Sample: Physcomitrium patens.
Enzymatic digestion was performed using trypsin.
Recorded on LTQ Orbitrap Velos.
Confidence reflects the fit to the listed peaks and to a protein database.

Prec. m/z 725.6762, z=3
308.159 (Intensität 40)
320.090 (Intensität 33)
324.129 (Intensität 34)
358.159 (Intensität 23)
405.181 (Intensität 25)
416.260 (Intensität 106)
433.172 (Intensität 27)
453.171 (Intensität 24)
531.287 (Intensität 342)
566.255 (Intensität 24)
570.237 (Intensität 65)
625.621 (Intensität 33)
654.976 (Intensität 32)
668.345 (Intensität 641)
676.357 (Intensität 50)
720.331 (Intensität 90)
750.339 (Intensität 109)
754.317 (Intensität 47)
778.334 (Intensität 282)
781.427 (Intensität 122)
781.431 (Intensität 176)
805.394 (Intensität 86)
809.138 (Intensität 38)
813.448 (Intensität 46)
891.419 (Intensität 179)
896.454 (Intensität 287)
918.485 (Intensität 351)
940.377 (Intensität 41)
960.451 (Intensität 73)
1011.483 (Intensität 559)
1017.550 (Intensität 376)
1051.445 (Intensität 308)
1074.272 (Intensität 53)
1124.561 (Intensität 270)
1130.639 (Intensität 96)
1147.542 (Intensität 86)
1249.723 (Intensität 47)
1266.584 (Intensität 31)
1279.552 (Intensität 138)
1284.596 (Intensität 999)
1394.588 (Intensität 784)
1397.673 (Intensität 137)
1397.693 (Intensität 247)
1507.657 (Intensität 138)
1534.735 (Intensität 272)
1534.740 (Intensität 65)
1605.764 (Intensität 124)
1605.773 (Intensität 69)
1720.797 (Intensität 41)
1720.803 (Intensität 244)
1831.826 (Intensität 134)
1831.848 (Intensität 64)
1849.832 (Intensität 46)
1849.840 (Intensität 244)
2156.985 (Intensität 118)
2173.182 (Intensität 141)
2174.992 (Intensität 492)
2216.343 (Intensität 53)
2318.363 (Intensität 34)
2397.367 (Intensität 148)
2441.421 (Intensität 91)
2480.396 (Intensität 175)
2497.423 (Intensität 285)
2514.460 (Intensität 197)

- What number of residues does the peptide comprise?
  18 residues.

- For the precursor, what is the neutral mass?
  Evaluating 3 × (m/z − 1.00728) gives 2174.007 Da.

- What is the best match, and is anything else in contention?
  (-17.03)-QTLEDAHIC(+57.02)IDDLHDQLR (very strong)

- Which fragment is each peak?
  b3-H2O = 308.159, internal DAH = 324.129, internal LED = 358.159, y3 = 416.260, internal EDAH = 453.171, y4 = 531.287, b5 = 570.237, y16³⁺ = 654.976, y5 = 668.345, a7 = 750.339, b7 = 778.334, y6 = 781.431, b8 = 891.419, y7 = 896.454, y8 = 1011.483, b9 = 1051.445, y9 = 1124.561, y10-H2O = 1266.584, b11 = 1279.552, y10 = 1284.596, b12 = 1394.588, y11 = 1397.693, b13 = 1507.657, y12 = 1534.740, y13 = 1605.773, y14 = 1720.803, y15-H2O = 1831.848, y15 = 1849.840